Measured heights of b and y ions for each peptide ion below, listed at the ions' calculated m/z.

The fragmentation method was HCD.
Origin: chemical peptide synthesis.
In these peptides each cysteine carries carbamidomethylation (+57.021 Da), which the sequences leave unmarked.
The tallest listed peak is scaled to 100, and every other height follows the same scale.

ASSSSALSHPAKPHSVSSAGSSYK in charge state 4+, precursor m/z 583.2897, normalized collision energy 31
m/z 147.113 intensité 4 = y1+
m/z 159.076 intensité 30 = b2+
m/z 246.108 intensité 2 = b3+
m/z 310.176 intensité 3 = y2+
m/z 333.140 intensité 3 = b4+
m/z 397.208 intensité 1 = y3+
m/z 420.173 intensité 2 = b5+
m/z 501.591 intensité 7 = y15+++
m/z 541.262 intensité 4 = y5+
m/z 547.278 intensité 4 = y16+++
m/z 555.265 intensité 2 = y11++
m/z 576.288 intensité 7 = y17+++
m/z 603.791 intensité 10 = y12++
m/z 604.294 intensité 5 = b7+
m/z 612.299 intensité 2 = y6+
m/z 613.983 intensité 9 = y18+++
m/z 637.662 intensité 13 = y19+++
m/z 645.317 intensité 1 = b21+++
m/z 666.673 intensité 34 = y20+++
m/z 691.326 intensité 2 = b8+
m/z 695.684 intensité 38 = y21+++
m/z 699.331 intensité 5 = y7+
m/z 703.357 intensité 2 = y14++
m/z 724.694 intensité 100 = y22+++
m/z 728.682 intensité 2 = b23+++
m/z 751.884 intensité 41 = y15++
m/z 753.705 intensité 35 = y23+++
m/z 786.363 intensité 10 = y8+
m/z 816.410 intensité 1 = b17++
m/z 820.413 intensité 8 = y16++
m/z 863.929 intensité 11 = y17++
m/z 885.431 intensité 4 = y9+
m/z 920.471 intensité 4 = y18++
m/z 955.990 intensité 2 = y19++
m/z 967.472 intensité 1 = b21++
m/z 972.463 intensité 6 = y10+
m/z 999.506 intensité 2 = y20++
m/z 1043.022 intensité 1 = y21++
m/z 1109.522 intensité 1 = y11+
m/z 1206.575 intensité 3 = y12+

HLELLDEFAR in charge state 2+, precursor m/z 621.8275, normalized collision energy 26
m/z 175.119 intensité 4 = y1+
m/z 251.150 intensité 75 = b2+
m/z 380.193 intensité 12 = b3+
m/z 393.224 intensité 5 = y3+
m/z 493.277 intensité 10 = b4+
m/z 522.267 intensité 14 = y4+
m/z 606.361 intensité 7 = b5+
m/z 637.294 intensité 12 = y5+
m/z 721.388 intensité 7 = b6+
m/z 750.378 intensité 17 = y6+
m/z 850.430 intensité 4 = b7+
m/z 863.462 intensité 24 = y7+
m/z 992.505 intensité 100 = y8+
m/z 1068.536 intensité 2 = b9+
m/z 1105.589 intensité 38 = y9+

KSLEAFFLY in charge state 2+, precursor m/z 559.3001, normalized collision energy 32
m/z 182.081 intensité 98 = y1+
m/z 295.165 intensité 23 = y2+
m/z 329.218 intensité 3 = b3+
m/z 338.687 intensité 1 = b6++
m/z 458.261 intensité 7 = b4+
m/z 529.298 intensité 13 = b5+
m/z 676.366 intensité 60 = b6+
m/z 823.435 intensité 100 = b7+
m/z 936.519 intensité 35 = b8+

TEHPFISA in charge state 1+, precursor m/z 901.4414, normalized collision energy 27
m/z 290.171 intensité 7 = y3+
m/z 368.156 intensité 88 = b3+
m/z 534.292 intensité 100 = y5+
m/z 612.278 intensité 37 = b5+
m/z 671.351 intensité 34 = y6+
m/z 725.362 intensité 78 = b6+
m/z 812.394 intensité 24 = b7+

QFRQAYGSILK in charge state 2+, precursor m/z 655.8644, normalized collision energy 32
m/z 147.113 intensité 78 = y1+
m/z 260.197 intensité 78 = y2+
m/z 276.134 intensité 1 = b2+
m/z 373.281 intensité 9 = y3+
m/z 397.701 intensité 3 = b6++
m/z 426.212 intensité 11 = b7++
m/z 432.235 intensité 6 = b3+
m/z 460.313 intensité 5 = y4+
m/z 469.728 intensité 32 = b8++
m/z 517.334 intensité 11 = y5+
m/z 526.270 intensité 5 = b9++
m/z 560.294 intensité 5 = b4+
m/z 582.812 intensité 3 = b10++
m/z 591.835 intensité 2 = y10++
m/z 631.331 intensité 11 = b5+
m/z 680.398 intensité 7 = y6+
m/z 751.435 intensité 5 = y7+
m/z 794.394 intensité 12 = b6+
m/z 851.416 intensité 13 = b7+
m/z 879.493 intensité 3 = y8+
m/z 938.448 intensité 90 = b8+
m/z 1051.532 intensité 100 = b9+
m/z 1164.616 intensité 49 = b10+

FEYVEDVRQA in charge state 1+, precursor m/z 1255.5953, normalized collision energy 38
m/z 218.114 intensité 9 = y2+
m/z 277.118 intensité 72 = b2+
m/z 374.215 intensité 9 = y3+
m/z 440.182 intensité 39 = b3+
m/z 473.283 intensité 100 = y4+
m/z 539.250 intensité 5 = b4+
m/z 588.310 intensité 8 = y5+
m/z 668.293 intensité 1 = b5+
m/z 717.353 intensité 2 = y6+
m/z 783.320 intensité 5 = b6+
m/z 816.421 intensité 2 = y7+
m/z 979.484 intensité 7 = y8+
m/z 1038.489 intensité 6 = b8+
m/z 1108.527 intensité 1 = y9+

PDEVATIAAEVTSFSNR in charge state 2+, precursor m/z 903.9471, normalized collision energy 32
m/z 175.119 intensité 16 = y1+
m/z 213.087 intensité 30 = b2+
m/z 342.130 intensité 89 = b3+
m/z 376.194 intensité 5 = y3+
m/z 441.198 intensité 45 = b4+
m/z 512.235 intensité 24 = b5+
m/z 610.294 intensité 12 = y5+
m/z 613.283 intensité 15 = b6+
m/z 711.342 intensité 19 = y6+
m/z 726.367 intensité 8 = b7+
m/z 810.410 intensité 18 = y7+
m/z 939.453 intensité 27 = y8+
m/z 1010.490 intensité 46 = y9+
m/z 1081.527 intensité 100 = y10+
m/z 1194.611 intensité 33 = y11+
m/z 1295.659 intensité 48 = y12+
m/z 1366.696 intensité 44 = y13+
m/z 1465.765 intensité 9 = y14+

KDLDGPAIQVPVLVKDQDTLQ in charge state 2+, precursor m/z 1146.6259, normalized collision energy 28
m/z 147.076 intensité 23 = y1+
m/z 244.129 intensité 32 = b2+
m/z 260.160 intensité 8 = y2+
m/z 472.240 intensité 90 = b4+
m/z 604.294 intensité 11 = y5+
m/z 810.436 intensité 44 = b8+
m/z 847.416 intensité 25 = y7+
m/z 909.012 intensité 15 = b17++
m/z 938.494 intensité 22 = b9+
m/z 946.484 intensité 10 = y8+
m/z 966.525 intensité 53 = b18++
m/z 1017.049 intensité 21 = b19++
m/z 1037.563 intensité 100 = b10+
m/z 1059.568 intensité 22 = y9+
m/z 1073.591 intensité 43 = b20++
m/z 1233.684 intensité 11 = b12+
m/z 1255.689 intensité 57 = y11+
m/z 1445.836 intensité 10 = b14+

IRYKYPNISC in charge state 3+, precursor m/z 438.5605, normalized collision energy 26
m/z 179.048 intensité 100 = y1+
m/z 266.081 intensité 26 = y2+
m/z 468.259 intensité 41 = b7++
m/z 524.801 intensité 34 = b8++
m/z 561.351 intensité 12 = b4+
m/z 568.317 intensité 56 = b9++
m/z 724.414 intensité 10 = b5+

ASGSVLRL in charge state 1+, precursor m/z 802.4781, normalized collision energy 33
m/z 159.076 intensité 5 = b2+
m/z 216.098 intensité 3 = b3+
m/z 288.203 intensité 22 = y2+
m/z 303.130 intensité 47 = b4+
m/z 401.287 intensité 15 = y3+
m/z 402.198 intensité 54 = b5+
m/z 500.355 intensité 8 = y4+
m/z 515.282 intensité 17 = b6+
m/z 587.388 intensité 5 = y5+
m/z 644.409 intensité 12 = y6+
m/z 671.383 intensité 100 = b7+
m/z 731.441 intensité 4 = y7+

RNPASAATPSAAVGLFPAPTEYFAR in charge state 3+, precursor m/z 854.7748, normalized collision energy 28
m/z 175.119 intensité 3 = y1+
m/z 442.219 intensité 11 = y7++
m/z 477.738 intensité 3 = y8++
m/z 512.762 intensité 15 = b11++
m/z 526.264 intensité 20 = y9++
m/z 548.281 intensité 25 = b12++
m/z 556.288 intensité 3 = y4+
m/z 597.815 intensité 14 = b13++
m/z 599.798 intensité 9 = y10++
m/z 626.326 intensité 38 = b14++
m/z 668.347 intensité 8 = b7+
m/z 682.868 intensité 12 = b15++
m/z 769.395 intensité 29 = b8+
m/z 883.431 intensité 16 = y7+
m/z 954.468 intensité 7 = y8+
m/z 1051.521 intensité 100 = y9+
m/z 1095.554 intensité 11 = b12+
m/z 1194.623 intensité 6 = b13+
m/z 1198.589 intensité 20 = y10+
m/z 1251.644 intensité 8 = b14+
m/z 1364.728 intensité 8 = b15+
m/z 1368.695 intensité 11 = y12+
m/z 1511.797 intensité 8 = b16+

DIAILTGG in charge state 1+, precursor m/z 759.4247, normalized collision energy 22
m/z 133.061 intensité 1 = y2+
m/z 229.118 intensité 2 = b2+
m/z 234.108 intensité 4 = y3+
m/z 300.155 intensité 39 = b3+
m/z 347.193 intensité 21 = y4+
m/z 413.239 intensité 100 = b4+
m/z 460.277 intensité 12 = y5+
m/z 526.324 intensité 69 = b5+
m/z 531.314 intensité 7 = y6+
m/z 627.371 intensité 57 = b6+
m/z 684.393 intensité 9 = b7+

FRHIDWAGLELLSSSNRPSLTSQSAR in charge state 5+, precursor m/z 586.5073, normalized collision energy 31
m/z 175.119 intensité 3 = y1+
m/z 246.156 intensité 1 = y2+
m/z 274.643 intensité 1 = y5++
m/z 277.664 intensité 1 = b4++
m/z 304.177 intensité 1 = b2+
m/z 325.167 intensité 1 = y6++
m/z 333.188 intensité 4 = y3+
m/z 335.177 intensité 3 = b5++
m/z 406.218 intensité 1 = y11+++
m/z 409.209 intensité 1 = b10+++
m/z 428.217 intensité 3 = b6++
m/z 441.236 intensité 2 = b3+
m/z 461.247 intensité 4 = y4+
m/z 463.735 intensité 5 = b7++
m/z 464.239 intensité 4 = y13+++
m/z 492.246 intensité 28 = b8++
m/z 493.250 intensité 5 = y14+++
m/z 513.609 intensité 1 = b13+++
m/z 548.279 intensité 7 = y5+
m/z 548.788 intensité 20 = b9++
m/z 551.802 intensité 1 = y10++
m/z 554.320 intensité 2 = b4+
m/z 608.823 intensité 5 = y11++
m/z 613.309 intensité 62 = b10++
m/z 649.326 intensité 4 = y6+
m/z 652.339 intensité 16 = y12++
m/z 669.347 intensité 6 = b5+
m/z 669.851 intensité 18 = b11++
m/z 695.855 intensité 31 = y13++
m/z 726.393 intensité 2 = b12++
m/z 739.371 intensité 100 = y14++
m/z 769.909 intensité 1 = b13++
m/z 795.913 intensité 16 = y15++
m/z 852.455 intensité 2 = y16++
m/z 855.426 intensité 2 = b6+
m/z 926.463 intensité 4 = b7+
m/z 946.495 intensité 3 = y9+
m/z 983.485 intensité 7 = b8+
m/z 1096.569 intensité 2 = b9+
m/z 1225.611 intensité 5 = b10+
m/z 1338.695 intensité 1 = b11+